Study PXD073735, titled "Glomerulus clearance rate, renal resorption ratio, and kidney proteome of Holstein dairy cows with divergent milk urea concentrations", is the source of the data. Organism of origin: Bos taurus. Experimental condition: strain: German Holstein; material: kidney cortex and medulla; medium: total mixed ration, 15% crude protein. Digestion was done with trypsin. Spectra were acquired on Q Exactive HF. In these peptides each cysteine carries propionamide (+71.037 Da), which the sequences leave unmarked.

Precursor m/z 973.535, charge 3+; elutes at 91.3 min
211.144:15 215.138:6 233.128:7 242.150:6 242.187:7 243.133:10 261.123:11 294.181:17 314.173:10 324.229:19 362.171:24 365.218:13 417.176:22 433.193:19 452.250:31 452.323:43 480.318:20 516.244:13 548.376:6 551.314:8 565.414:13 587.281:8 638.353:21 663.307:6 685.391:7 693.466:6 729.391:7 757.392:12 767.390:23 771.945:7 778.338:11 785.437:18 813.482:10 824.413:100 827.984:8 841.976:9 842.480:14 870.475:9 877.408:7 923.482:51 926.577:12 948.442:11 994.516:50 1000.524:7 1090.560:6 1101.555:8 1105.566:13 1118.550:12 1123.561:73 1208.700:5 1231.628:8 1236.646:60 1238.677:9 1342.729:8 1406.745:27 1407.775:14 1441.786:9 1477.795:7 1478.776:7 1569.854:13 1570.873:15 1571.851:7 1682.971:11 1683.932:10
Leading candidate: IKPLLPYTPGFDVAGIIEAVGESVSAFK
Conf.: 0.99
PTMs: none
Chemical formula: C138H216N30O39
Matched intensity: 77%
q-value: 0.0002
From protein: Zeta-crystallin (CRYZ, O97764)
Location: 61-88
Neutral mass: 2917.583 Da
Peptide ends: one end was not made by the enzyme
Order not fixed by the main ion series: I1-K2, P3-L4, P6-T8, P9-D12, F27-K28
Peak labels: 211.144 PL internal, 215.138 IE-CO internal, 233.128 PY-CO internal, 242.150 AGI internal, 242.187 b2, 243.133 IE internal, 261.123 PY internal, 294.181 y2, 314.173 IEA internal, 324.229 PLL internal, 362.171 PYT internal, 365.218 y3, 417.176 PGFD internal, 452.250 y4, 452.323 b4, 516.244 PYTPG internal, 548.376 b5-NH3, 551.314 y5, 565.414 b5, 587.281 PGFDVA internal, 638.353 y6, 685.391 PLLPYT internal, 767.390 y7, 785.437 b15++, 824.413 y8, 841.976 b16++, 842.480 b16++ iso1, 923.482 y9, 926.577 b8, 994.516 y10, 1105.566 y11-H2O, 1123.561 y11, 1236.646 y12, 1342.729 b12, 1406.745 y14, 1441.786 b13, 1477.795 y15, 1569.854 b15, 1682.971 b16